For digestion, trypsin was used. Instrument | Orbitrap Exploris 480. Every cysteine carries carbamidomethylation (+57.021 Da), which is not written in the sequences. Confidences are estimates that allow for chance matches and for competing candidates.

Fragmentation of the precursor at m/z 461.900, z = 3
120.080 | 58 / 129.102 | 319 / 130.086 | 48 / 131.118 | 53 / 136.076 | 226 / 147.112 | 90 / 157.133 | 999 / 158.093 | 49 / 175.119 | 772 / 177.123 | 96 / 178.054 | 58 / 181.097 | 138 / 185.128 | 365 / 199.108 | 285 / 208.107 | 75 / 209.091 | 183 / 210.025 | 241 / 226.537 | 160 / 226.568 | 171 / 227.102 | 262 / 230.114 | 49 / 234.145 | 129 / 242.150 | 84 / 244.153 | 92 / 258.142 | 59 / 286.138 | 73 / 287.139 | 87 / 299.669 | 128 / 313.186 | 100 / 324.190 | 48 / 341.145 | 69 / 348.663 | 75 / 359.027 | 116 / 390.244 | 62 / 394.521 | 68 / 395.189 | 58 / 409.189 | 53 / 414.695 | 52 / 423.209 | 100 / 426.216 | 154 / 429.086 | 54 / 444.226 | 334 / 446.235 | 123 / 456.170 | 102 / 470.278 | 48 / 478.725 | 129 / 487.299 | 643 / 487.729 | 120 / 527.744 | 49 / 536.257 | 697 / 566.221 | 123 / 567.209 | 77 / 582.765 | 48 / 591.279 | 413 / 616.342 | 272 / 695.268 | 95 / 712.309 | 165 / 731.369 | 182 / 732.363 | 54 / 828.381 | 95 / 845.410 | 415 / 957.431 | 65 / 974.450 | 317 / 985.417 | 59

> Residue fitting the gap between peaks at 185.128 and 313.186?
Gap 128.058: glutamine (Q), residue mass 128.059.

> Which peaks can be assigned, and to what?
175.119 -> y1 +R, 390.244 -> y3 +SK, 487.299 -> y4 +P, 244.153 -> y4++, 616.342 -> y5 +E, 731.369 -> y6 +D, 845.410 -> y7 +N, 423.209 -> y7++, 974.450 -> y8 +E, 487.729 -> y8++, 536.257 -> y9++ +P, 185.128 -> b2 +AL, 313.186 -> b3 +Q, 158.093 -> y1-NH3, 299.669 -> y5-H2O++, 828.381 -> y7-NH3, 414.695 -> y7-NH3++, 957.431 -> y8-NH3, 478.725 -> y8-H2O++, 527.744 -> y9-NH3++, 591.279 -> y10-H2O++, 157.133 -> a2, 199.108 -> internal PE-CO, 209.091 -> internal PE-H2O, 227.102 -> internal PE, 242.150 -> internal LQ, 341.145 -> internal PEN, 456.170 -> internal PEND

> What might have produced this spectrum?
ALQPENDEPSKR
Confidence: 99%

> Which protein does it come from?
Isoaspartyl dipeptidase (Ferpe_1634, H9UDV0), residues 248 to 259.

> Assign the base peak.
Identity of m/z 157.133: a2 - the first 2 residues (AL), charge 1+, minus CO.

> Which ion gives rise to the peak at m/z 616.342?
The ion observed at m/z 616.342 is y5. It represents the last 5 residues (EPSKR), charge 1+.